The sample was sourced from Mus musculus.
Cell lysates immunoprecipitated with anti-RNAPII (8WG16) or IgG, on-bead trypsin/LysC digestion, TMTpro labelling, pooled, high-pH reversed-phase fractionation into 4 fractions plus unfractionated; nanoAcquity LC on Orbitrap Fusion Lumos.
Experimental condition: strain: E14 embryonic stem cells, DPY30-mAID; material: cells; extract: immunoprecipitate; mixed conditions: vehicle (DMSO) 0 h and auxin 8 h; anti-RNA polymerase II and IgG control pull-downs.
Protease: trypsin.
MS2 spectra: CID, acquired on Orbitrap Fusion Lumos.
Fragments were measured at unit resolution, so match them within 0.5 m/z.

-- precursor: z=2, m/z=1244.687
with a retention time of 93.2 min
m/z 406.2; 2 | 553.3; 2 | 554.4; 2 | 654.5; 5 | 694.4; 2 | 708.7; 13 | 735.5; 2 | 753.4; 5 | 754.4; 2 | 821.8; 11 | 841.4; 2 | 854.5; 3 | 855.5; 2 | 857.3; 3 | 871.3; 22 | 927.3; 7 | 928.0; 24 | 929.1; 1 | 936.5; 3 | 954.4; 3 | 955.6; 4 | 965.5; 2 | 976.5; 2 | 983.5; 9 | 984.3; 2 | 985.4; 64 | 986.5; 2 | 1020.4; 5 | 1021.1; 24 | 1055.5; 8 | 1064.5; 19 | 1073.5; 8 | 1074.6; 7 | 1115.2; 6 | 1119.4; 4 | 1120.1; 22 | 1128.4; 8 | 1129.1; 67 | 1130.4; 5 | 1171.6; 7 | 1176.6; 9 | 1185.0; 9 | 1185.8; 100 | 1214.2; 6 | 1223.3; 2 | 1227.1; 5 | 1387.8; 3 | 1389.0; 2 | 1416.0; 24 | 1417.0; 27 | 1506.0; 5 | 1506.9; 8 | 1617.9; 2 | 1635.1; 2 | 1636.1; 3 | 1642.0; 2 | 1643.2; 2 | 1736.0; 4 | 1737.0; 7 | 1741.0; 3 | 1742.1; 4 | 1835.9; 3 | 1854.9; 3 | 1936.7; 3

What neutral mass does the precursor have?
2487.359 Da, from (m/z − 1.00728) × 2.

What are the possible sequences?
1. (+304.21)-TFTVTEK(+304.21)PEVIDASELT (prob. 0.99)

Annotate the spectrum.
mz,ion
1073.5,y10
1506.0,y11
1736.0,y13
406.2,b1
553.3,b2
654.5,b3
753.4,b4
854.5,b5
983.5,b6
1416.0,b7
1642.0,b9
821.8,b9^2+
1741.0,b10
871.3,b10^2+
928.0,b11^2+
985.4,b12^2+
1064.5,b14^2+
1129.1,b15^2+
1185.0,b16^2+
1055.5,y10-H2O
1617.9,y12-NH3
735.5,b4-H2O
965.5,b6-H2O
955.6,a6
1387.8,a7
1176.6,b16-NH3^2+ or b16-H2O^2+
754.4,b4 iso1
855.5,b5 iso1
984.3,b6 iso1
1074.6,y10 iso1
1742.1,b10 iso1

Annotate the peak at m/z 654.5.
Ion: b3. m/z: 654.5. Corresponds to the first 3 residues (TFT), charge 1+.

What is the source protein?
Immunoglobulin G-binding protein G (spg, P06654, Streptococcus sp.), residues 277 to 293.

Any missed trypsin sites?
Zero missed sites.

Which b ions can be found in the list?
b1, b2, b3, b4, b5, b6, b7, b9, b10, b11, b12, b14, b15 and b16.